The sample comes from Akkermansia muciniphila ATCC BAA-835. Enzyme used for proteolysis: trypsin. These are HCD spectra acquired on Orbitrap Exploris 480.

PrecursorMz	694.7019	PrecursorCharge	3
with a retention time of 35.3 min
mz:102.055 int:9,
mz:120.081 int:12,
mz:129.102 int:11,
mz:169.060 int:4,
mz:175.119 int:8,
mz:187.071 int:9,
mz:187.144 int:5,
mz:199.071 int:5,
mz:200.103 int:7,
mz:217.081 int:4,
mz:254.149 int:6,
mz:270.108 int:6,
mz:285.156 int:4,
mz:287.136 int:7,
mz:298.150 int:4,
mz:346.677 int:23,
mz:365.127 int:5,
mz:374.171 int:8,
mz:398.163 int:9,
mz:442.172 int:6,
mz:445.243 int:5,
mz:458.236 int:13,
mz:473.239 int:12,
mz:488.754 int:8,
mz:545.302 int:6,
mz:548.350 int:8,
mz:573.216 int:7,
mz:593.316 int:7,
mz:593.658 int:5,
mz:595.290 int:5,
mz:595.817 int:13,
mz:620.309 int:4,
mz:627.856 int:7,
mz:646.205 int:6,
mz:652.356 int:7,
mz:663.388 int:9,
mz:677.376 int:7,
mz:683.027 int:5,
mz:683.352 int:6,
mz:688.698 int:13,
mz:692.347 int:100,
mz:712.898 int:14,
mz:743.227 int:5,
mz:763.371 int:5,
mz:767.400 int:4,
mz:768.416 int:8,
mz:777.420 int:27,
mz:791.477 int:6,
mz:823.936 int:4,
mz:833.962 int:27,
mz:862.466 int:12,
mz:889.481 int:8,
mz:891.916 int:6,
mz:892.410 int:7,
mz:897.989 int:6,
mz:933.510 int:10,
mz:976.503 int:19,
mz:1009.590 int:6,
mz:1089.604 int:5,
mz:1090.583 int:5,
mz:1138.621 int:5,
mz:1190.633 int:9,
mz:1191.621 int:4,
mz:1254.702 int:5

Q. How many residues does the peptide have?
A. 18 residues long.

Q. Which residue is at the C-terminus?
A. Arginine (R).

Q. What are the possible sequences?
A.
1) ESAQLEASKEFAKDFLLR 99%

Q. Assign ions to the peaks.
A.
m/z 102.055: a1+
m/z 120.081: Imm-F
m/z 175.119: y1+
m/z 199.071: b2-H2O+
m/z 217.081: b2+
m/z 270.108: b3-H2O+
m/z 287.136: SAQ internal
m/z 398.163: b4-H2O+
m/z 548.350: y4+
m/z 663.388: y5+
m/z 677.376: y11++
m/z 688.698: p-H2O+++
m/z 712.898: y12++
m/z 768.416: y13-H2O++
m/z 777.420: y13++
m/z 791.477: y6+
m/z 833.962: y14++
m/z 889.481: y15-NH3++
m/z 897.989: y15++
m/z 933.510: y16++
m/z 1009.590: y8+
m/z 1138.621: y9+

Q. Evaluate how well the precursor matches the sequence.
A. m/z calculated: 694.7004. Resulting error: +2.2 ppm.

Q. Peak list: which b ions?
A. b2.